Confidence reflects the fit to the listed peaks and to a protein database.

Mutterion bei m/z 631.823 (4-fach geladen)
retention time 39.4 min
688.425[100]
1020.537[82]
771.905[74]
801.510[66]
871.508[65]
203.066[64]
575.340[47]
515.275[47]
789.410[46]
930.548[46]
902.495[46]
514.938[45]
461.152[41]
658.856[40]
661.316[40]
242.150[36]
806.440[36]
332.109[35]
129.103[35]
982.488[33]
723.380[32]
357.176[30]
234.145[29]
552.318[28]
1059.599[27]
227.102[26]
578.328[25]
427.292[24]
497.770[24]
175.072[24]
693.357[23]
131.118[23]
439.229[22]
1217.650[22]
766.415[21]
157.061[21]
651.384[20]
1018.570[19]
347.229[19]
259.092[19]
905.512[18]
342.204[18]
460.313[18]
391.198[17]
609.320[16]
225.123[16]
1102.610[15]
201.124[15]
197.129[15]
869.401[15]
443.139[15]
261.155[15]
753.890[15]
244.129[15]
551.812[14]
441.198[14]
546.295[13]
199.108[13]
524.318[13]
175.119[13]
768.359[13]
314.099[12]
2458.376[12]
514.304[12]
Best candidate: ITSHLVDTDPEVDSIIKDEIER
Estimated probability: 99%
Elemental formula: C108H178N28O41
Calculated mass: 2523.2704 Da
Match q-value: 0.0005
Protein match: Serine hydroxymethyltransferase, cytosolic (SHM2, P37291)
Position in protein: 13-34
Peaks accounted for: y1+ (175.119); b2-H2O+ (197.129); int(DTD-H2O) (314.099); int(DTD) (332.109); b4+ (439.229); int(DPEV) (441.198); y13+++ (514.938); y13+++ 13C (515.275); a5+ (524.318); y4+ (546.295); y9++ (551.812); b5+ (552.318); y10++ (609.320); b6+ (651.384); y11++ (658.856); y5+ (661.316); y12++ (723.380); b7+ (766.415); y13++ (771.905); y6+ (789.410); y7+ (902.495); b9+ (982.488); y9+ (1102.610); y10+ (1217.650)

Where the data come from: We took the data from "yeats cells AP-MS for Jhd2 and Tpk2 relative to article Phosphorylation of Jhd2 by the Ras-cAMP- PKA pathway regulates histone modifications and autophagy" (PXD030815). Sample organism: Saccharomyces cerevisiae. Conditions of this sample: material: affinity-purified protein complexes from cell lysate; medium: YPD rich medium; time: grown to OD600 1.0; extract: anti-FLAG or IgG bead affinity purification, on-bead trypsin digest. Proteolysis was carried out with trypsin. Instrument: Q Exactive HF, HCD.